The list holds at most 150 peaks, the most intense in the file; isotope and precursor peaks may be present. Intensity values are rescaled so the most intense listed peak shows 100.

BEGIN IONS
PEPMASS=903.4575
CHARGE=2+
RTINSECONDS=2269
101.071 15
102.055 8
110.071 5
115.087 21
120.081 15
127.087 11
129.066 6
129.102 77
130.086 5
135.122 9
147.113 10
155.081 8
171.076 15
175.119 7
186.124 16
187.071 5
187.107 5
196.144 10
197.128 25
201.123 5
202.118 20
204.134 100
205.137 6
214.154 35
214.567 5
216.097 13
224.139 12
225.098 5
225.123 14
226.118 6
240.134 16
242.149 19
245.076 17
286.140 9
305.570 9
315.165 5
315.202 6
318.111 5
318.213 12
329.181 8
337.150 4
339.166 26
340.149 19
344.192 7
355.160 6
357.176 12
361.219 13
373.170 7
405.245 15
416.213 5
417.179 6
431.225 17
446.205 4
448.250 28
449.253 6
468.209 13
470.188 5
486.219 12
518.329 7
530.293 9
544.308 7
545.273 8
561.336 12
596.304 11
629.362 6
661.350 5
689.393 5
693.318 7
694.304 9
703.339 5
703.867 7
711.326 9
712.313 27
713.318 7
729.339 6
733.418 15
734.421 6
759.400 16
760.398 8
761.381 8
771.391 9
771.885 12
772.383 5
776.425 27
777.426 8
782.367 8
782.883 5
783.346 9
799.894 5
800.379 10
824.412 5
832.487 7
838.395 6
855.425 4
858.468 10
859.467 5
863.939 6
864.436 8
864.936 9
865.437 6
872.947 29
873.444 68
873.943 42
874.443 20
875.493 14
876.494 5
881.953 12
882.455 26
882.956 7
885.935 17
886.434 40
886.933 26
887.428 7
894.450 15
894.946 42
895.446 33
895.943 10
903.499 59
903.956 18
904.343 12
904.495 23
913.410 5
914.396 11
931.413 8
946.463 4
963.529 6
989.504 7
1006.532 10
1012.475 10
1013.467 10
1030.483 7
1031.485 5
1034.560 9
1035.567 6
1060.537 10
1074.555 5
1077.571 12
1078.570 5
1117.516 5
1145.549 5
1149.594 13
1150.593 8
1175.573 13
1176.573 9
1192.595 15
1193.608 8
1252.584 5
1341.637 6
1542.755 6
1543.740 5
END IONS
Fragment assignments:
y1 +K 147.11
y2 +G 204.13
y3 +R[Deamidated] 361.22
y4 +S 448.25
y5 +L 561.34
y6 +Q 689.39
y7 +S 776.43
y8 +V 875.49
y9 +M 1006.53
y10 +A 1077.57
y11 +D 1192.60
y14++ +DEK 782.88
b2 +QL 242.15
b3 +D 357.18
b4 +E 486.22
b6 +KD 729.34
b7 +A 800.38
b8 +M 931.41
b9 +V 1030.48
b10 +S 1117.52
y1-H2O 129.10
y1-NH3 130.09
y2-H2O 186.12
y2-NH3 187.11
y3-NH3 344.19
y4-NH3 431.23
y5-NH3 544.31
y7-NH3 759.40
y8-NH3 858.47
y9-NH3 989.50
y10-NH3 1060.54
y11-NH3 1175.57
b2-H2O 224.14
b2-NH3 225.12
b3-H2O 339.17
b3-NH3 340.15
b4-H2O 468.21
b5-H2O 596.30
b6-H2O 711.33
b6-NH3 712.31
b7-H2O 782.37
b7-NH3 783.35
b8-H2O 913.41
b8-NH3 914.40
b9-H2O 1012.48
b12-NH3 1341.64
a1 101.07
a2 214.15
a3 329.18
a7 772.38
prec-H2O++ 894.45
prec-NH3++ 894.95
DA internal 187.07
LS internal 201.12
SQ internal 216.10
DE internal 245.08
KDA internal 315.17
DAM internal 318.11
DEK-H2O internal 355.16
DEK internal 373.17
SQLS internal 416.21
DAMV internal 417.18
KDAM internal 446.21
E immonium 102.06
y2 isotope 205.14
y4 isotope 449.25
b6-NH3 isotope 713.32
y7-NH3 isotope 760.40
y7 isotope 777.43
y8-NH3 isotope 859.47
y8 isotope 876.49
prec-NH3++ isotope 895.45
prec-NH3++ 2nd isotope 895.94
b9 isotope 1031.49
y10 isotope 1078.57
y11-NH3 isotope 1176.57
y11 isotope 1193.61
Possible peptides:
  QLDEKDAMVSQLSR[Deamidated]GK (90%)
PTMs: citrullination on R14
Chemical formula: C74H128N22O28S
Cleavages seen: 14 of 15
Protein's organism: Mus musculus
Order taken from the database: Q1-L2

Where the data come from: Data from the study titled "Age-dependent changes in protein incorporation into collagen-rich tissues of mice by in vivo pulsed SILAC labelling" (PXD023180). The sample derives from Mus musculus. Enzymatic digestion was performed using trypsin. The fragments were produced by HCD.